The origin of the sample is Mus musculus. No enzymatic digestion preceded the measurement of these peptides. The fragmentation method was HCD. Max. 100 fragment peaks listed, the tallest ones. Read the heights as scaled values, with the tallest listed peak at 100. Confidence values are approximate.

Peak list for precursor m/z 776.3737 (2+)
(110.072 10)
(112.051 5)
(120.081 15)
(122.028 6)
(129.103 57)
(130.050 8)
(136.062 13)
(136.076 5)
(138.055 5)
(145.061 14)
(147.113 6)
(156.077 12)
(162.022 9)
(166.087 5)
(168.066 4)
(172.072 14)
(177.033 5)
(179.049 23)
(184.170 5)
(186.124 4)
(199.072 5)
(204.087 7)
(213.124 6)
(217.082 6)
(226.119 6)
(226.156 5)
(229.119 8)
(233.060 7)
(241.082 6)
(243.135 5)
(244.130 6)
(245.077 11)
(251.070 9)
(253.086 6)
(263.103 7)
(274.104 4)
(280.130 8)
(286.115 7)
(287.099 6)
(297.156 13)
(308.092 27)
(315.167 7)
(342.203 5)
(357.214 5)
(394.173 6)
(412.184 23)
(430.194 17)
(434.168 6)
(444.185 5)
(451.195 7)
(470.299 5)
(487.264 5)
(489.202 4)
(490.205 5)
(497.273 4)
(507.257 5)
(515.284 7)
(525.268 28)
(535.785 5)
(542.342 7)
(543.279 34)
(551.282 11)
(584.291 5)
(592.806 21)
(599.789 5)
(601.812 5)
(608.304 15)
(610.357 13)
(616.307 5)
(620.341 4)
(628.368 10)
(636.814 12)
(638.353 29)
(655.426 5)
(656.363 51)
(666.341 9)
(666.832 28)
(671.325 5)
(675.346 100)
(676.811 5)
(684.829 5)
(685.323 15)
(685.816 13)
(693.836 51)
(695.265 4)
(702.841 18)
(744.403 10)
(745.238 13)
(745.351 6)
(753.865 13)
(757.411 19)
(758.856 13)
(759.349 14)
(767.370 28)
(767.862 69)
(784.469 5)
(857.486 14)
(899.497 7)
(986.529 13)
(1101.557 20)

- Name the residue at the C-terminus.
  Phenylalanine, written F.

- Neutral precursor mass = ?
  It comes to 1550.733 Da, via (m/z − 1.00728) × 2.

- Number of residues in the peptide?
  It has 13 residues.

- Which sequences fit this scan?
  1. SDKREKIEDNGNF (confident, 99%)

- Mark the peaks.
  [(166.087, "y1"), (280.130, "y2"), (451.195, "y4"), (695.265, "y6"), (675.346, "y11^2+"), (487.264, "b4"), (616.307, "b5"), (744.403, "b6"), (857.486, "b7"), (986.529, "b8"), (1101.557, "b9"), (551.282, "b9^2+"), (608.304, "b10^2+"), (636.814, "b11^2+"), (693.836, "b12^2+"), (263.103, "y2-NH3"), (434.168, "y4-NH3"), (666.341, "y11-H2O^2+"), (666.832, "y11-NH3^2+"), (599.789, "b10-NH3^2+"), (684.829, "b12-H2O^2+"), (685.323, "b12-NH3^2+"), (767.370, "precursor-H2O^2+"), (767.862, "precursor-NH3^2+"), (286.115, "internal-NGN"), (287.099, "internal-DNG"), (542.342, "internal-KREK"), (120.081, "immonium F")]